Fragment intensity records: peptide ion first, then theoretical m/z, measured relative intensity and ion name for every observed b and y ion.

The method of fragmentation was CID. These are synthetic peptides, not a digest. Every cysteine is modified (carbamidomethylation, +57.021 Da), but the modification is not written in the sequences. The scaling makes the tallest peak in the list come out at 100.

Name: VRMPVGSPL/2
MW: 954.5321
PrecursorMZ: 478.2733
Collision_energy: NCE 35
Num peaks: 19
229.155 80 y2
256.177 5 b2
292.173 1 b5++
316.187 5 y3
320.684 1 b6++
364.200 2 b7++
373.208 5 y4
387.217 4 b3
412.726 20 b8++
428.739 2 y8++
472.277 1 y5
484.270 1 b4
569.329 3 y6
583.338 15 b5
640.360 5 b6
700.370 7 y7
727.392 100 b7
824.445 3 b8
856.471 1 y8

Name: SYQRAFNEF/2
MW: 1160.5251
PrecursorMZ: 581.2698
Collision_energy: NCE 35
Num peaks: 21
166.086 3 y1
251.103 8 b2
268.135 1 b4++
295.129 7 y2
377.188 1 b6++
379.161 2 b3
392.193 5 y6++
409.172 21 y3
434.209 4 b7++
456.222 9 y7++
498.730 100 b8++
535.262 18 b4
537.754 2 y8++
556.240 14 y4
606.299 20 b5
627.277 9 y5
753.368 50 b6
783.378 13 y6
867.411 32 b7
911.437 26 y7
996.453 25 b8

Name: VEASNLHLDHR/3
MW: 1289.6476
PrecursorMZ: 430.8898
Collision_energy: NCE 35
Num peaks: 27
175.119 2 y1
214.106 1 y3++
229.118 51 b2
270.648 1 y4++
300.155 4 b3
312.178 40 y2
339.178 2 y5++
376.190 3 b7++
387.187 1 b4
395.720 2 y6++
427.205 1 y3
432.732 1 b8++
452.741 2 y7++
496.257 16 y8++
501.230 7 b5
531.776 11 y9++
540.289 4 y4
558.775 2 b10++
596.297 100 y10++
614.314 1 b6
677.348 2 y5
751.373 20 b7
790.432 1 y6
864.457 1 b8
904.475 1 y7
979.484 1 b9
991.507 1 y8

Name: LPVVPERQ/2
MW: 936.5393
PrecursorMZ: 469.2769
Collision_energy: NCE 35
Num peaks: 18
147.076 1 y1
211.144 11 b2
265.140 6 y4++
303.178 2 y2
310.213 15 b3
314.674 1 y5++
364.208 1 y6++
396.242 5 b7++
409.281 34 b4
412.735 80 y7++
432.220 1 y3
506.334 1 b5
529.273 100 y4
628.341 31 y5
635.376 1 b6
727.410 27 y6
791.477 2 b7
824.462 3 y7

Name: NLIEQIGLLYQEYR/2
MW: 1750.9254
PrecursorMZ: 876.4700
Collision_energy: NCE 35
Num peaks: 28
338.182 11 y2
341.218 9 b3
467.225 10 y3
470.261 4 b4
492.761 1 y7++
521.272 1 y8++
595.283 29 y4
598.320 8 b5
641.843 1 y10++
706.364 1 y11++
711.404 32 b6
758.347 68 y5
762.906 5 y12++
768.425 6 b7
819.448 2 y13++
871.431 2 y6
881.509 5 b8
984.515 18 y7
994.593 33 b9
1041.536 100 y8
1154.620 21 y9
1157.656 17 b10
1282.679 13 y10
1285.715 7 b11
1411.722 22 y11
1414.758 7 b12
1524.806 4 y12
1577.821 4 b13

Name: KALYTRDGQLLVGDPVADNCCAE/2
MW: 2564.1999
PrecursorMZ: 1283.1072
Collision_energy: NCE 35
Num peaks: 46
379.128 1 y3
476.287 1 b4
539.159 3 y4
577.334 1 b5
630.359 1 b11++
653.202 6 y5
708.404 1 b13++
733.436 2 b6
765.917 1 b14++
768.229 3 y6
814.444 1 b15++
839.266 10 y7
848.462 20 b7
863.978 1 b16++
899.497 1 b17++
905.484 2 b8
938.334 1 y8
957.010 2 b18++
1014.031 1 b19++
1033.542 7 b9
1035.387 83 y9
1045.468 1 y19++
1094.047 3 b20++
1126.999 1 y20++
1146.627 11 b10
1150.414 3 y10
1174.062 5 b21++
1183.541 1 y21++
1207.435 19 y11
1209.581 15 b22++
1219.060 4 y22++
1259.711 18 b11
1306.504 6 y12
1358.779 42 b12
1415.801 7 b13
1419.588 4 y13
1530.828 100 b14
1532.672 21 y14
1627.880 1 b15
1660.731 1 y15
1717.752 7 y16
1726.949 11 b16
1797.986 5 b17
1832.779 1 y17
1913.013 11 b18
1988.880 1 y18

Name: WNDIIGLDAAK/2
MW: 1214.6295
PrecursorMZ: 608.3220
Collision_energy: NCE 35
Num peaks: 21
218.150 2 y2
289.187 5 y3
301.130 16 b2
344.205 1 y7++
404.214 22 y4
416.156 22 b3
458.261 1 y9++
515.282 1 y10++
517.298 7 y5
529.241 30 b4
574.320 95 y6
642.325 25 b5
687.404 100 y7
699.346 3 b6
800.488 27 y8
812.430 9 b7
915.515 80 y9
927.457 5 b8
998.494 1 b9
1029.557 11 y10
1069.531 4 b10

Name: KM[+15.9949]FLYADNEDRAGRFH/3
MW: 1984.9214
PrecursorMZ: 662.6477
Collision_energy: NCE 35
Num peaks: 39
212.107 3 b3++
230.127 1 y3++
276.138 3 b2
294.156 1 y5++
350.180 1 b5++
372.207 12 y6++
423.206 1 b3
429.720 15 y7++
443.212 1 b7++
459.246 1 y3
494.241 1 y8++
500.234 1 b8++
516.268 1 y4
536.290 3 b4
551.263 37 y9++
587.305 3 y5
608.776 8 y10++
622.269 1 b10++
644.295 20 y11++
699.353 1 b5
700.319 2 b11++
725.827 45 y12++
743.406 3 y6
764.348 1 b13++
770.391 1 b6
782.369 29 y13++
842.399 1 b14++
855.903 100 y14++
858.433 2 y7
885.417 14 b7
915.933 1 b15++
929.420 100 y15++
987.476 1 y8
999.460 1 b8
1101.518 1 y9
1128.503 2 b9
1216.545 1 y10
1243.530 2 b10
1450.646 1 y12

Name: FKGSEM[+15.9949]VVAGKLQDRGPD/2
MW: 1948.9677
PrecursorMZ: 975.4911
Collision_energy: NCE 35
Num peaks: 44
276.171 1 b2
288.119 1 y3
333.192 1 b3
420.224 2 b4
444.220 53 y4
483.242 1 b9++
493.257 1 y9++
549.267 9 b5
559.247 14 y5
578.309 1 y11++
632.342 6 b12++
687.306 15 y6
696.302 5 b6
696.371 5 b13++
701.361 2 y13++
753.885 1 b14++
765.883 5 y14++
795.371 14 b7
800.390 68 y7
809.399 9 y15++
831.935 26 b15++
837.909 75 y16++
860.446 19 b16++
894.439 30 b8
901.957 32 y17++
908.972 26 b17++
928.485 17 y8
965.476 15 b9
985.506 66 y9
1022.498 6 b10
1056.543 100 y10
1150.593 16 b11
1155.612 59 y11
1254.680 20 y12
1263.677 9 b12
1391.735 8 b13
1401.715 16 y13
1506.762 32 b14
1530.758 2 y14
1617.790 1 y15
1662.863 1 b15
1674.812 4 y16
1719.885 1 b16
1816.937 1 b17

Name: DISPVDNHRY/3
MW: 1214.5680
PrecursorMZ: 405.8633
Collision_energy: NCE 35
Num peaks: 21
182.081 1 y1
229.118 12 b2
238.124 1 y3++
295.146 2 y4++
316.150 2 b3
338.182 1 y2
352.659 1 y5++
402.193 1 y6++
413.203 1 b4
439.704 1 b8++
450.720 13 y7++
475.241 1 y3
494.236 100 y8++
512.271 1 b5
517.754 1 b9++
550.778 1 y9++
589.284 1 y4
627.298 1 b6
704.311 1 y5
803.379 1 y6
900.432 1 y7

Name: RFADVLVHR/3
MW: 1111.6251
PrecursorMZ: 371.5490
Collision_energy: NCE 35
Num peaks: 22
156.593 5 y2++
175.119 11 y1
206.127 12 y3++
245.624 2 b4++
262.669 27 y4++
295.158 4 b5++
304.177 2 b2
312.178 100 y2
312.203 100 y5++
351.700 8 b6++
375.214 1 b3
401.235 3 b7++
405.235 1 y7++
411.246 94 y3
469.764 9 b8++
478.769 3 y8++
490.241 57 b4
524.330 23 y4
589.309 77 b5
623.399 1 y5
702.393 22 b6
801.462 3 b7